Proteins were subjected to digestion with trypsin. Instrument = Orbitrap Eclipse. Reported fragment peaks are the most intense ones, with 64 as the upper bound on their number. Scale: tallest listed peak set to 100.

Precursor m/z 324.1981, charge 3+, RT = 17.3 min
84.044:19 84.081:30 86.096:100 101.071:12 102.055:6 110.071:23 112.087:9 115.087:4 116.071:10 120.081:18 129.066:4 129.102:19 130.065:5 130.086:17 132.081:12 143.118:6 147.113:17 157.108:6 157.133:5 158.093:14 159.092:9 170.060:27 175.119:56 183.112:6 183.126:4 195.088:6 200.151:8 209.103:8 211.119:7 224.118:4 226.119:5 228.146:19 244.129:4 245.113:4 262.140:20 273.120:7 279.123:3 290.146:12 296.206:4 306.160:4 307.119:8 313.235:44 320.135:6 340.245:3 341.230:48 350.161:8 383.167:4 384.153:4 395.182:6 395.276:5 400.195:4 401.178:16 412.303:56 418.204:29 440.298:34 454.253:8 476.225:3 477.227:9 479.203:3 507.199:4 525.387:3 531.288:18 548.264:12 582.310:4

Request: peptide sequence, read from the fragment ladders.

Precursor: m/z 324.1981; charge: 3+; neutral mass: 969.572 Da.

Starting from water plus a proton (19.018), the y series reads from the C-terminus:
y1 175.119: +156.101 = R
y2 290.146: +115.027 = D
y3 418.204: +128.058 = Q
y4 531.288: +113.084 = L/I
Subtracting the last y ion from MH+: 439.29 = a gap of unknown composition

Here is the b series, read from the N-terminus and starting from a proton (1.007):
b2 228.146: +227.139 = possibly A + R, or L/I + N, or Q + V
b3 341.230: +113.084 = L/I
b4 440.298: +99.068 = V

Reading, N- to C-terminus: [227.139]LVLQDR (unresolved stretches are given as masses). L is written for L/I.

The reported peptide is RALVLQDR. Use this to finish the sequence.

Gap 227.139 -> RA (227.138)
Its calculated mass is 969.572 Da, and the precursor gives 969.572.

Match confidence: 99%
Fragment matches: 175.12 [y_1], 290.15 [y_2], 418.20 [y_3], 531.29 [y_4], 228.15 [b_2], 341.23 [b_3], 440.30 [b_4], 157.11 [y_1-H2O], 158.09 [y_1-NH3], 273.12 [y_2-NH3], 400.20 [y_3-H2O], 401.18 [y_3-NH3], 211.12 [b_2-NH3], 200.15 [a_2], 313.24 [a_3], 412.30 [a_4], 84.04 [Imm-Q-NH3], 86.10 [Imm-L/I], 101.07 [Imm-Q], 112.09 [Imm-R-NH3]